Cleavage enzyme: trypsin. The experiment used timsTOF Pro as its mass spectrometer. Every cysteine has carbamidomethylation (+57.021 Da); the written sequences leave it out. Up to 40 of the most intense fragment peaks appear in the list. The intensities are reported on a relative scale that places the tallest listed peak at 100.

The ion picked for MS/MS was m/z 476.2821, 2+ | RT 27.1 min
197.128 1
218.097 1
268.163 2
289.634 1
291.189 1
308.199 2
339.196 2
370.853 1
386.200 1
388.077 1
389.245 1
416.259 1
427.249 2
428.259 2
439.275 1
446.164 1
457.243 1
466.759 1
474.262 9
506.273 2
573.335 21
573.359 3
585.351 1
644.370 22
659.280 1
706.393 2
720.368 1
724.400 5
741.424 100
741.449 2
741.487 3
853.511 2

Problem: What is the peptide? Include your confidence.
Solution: PLPAVAVER
Estimated confidence: confident

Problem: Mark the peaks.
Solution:
741.424  y7
644.370  y6
573.335  y5
474.262  y4
724.400  y7-NH3
268.163  int PAV
308.199  b3
386.200  y3-NH3
457.243  y4-NH3